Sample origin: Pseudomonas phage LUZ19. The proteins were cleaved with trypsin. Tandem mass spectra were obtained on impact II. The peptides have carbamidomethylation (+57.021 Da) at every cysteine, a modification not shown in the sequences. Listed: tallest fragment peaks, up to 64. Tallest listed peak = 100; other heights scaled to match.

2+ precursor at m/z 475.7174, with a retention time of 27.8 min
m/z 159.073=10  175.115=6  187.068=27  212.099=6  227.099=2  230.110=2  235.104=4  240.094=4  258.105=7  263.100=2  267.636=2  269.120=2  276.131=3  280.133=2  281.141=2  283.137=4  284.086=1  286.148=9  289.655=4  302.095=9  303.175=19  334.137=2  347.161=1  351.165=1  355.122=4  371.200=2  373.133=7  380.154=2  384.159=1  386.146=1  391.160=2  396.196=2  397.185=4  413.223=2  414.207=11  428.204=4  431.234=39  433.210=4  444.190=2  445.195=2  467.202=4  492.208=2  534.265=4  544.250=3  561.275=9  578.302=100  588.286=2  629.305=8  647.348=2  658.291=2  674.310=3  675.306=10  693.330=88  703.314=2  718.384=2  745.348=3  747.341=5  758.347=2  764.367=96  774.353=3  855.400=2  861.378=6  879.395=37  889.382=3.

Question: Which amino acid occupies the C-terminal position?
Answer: R = arginine.

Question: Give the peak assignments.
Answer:
ion	m/z
y2 +QR	303.175
y3 +Q	431.234
y4 +F	578.302
y4²⁺	289.655
y5 +D	693.330
y6 +A	764.367
y7 +D	879.395
b2 +AD	187.068
b3 +A	258.105
b4 +D	373.133
y2-NH3	286.148
y3-H2O	413.223
y3-NH3	414.207
y4-NH3	561.275
y4-NH3²⁺	281.141
y6-NH3	747.341
y7-H2O	861.378
b3-H2O	240.094
b4-H2O	355.122
a3	230.110
parent-NH3²⁺	467.202
internal DF	263.100
internal FQ	276.131
internal DAD	302.095
internal ADF	334.137
internal DFQ	391.160

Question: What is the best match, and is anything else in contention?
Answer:
1. ADADFQQR (confidence 99%)

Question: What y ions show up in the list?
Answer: y2, y3, y4, y5, y6 and y7.

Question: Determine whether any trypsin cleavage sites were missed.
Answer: There are none.

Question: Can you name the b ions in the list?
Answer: b2, b3 and b4.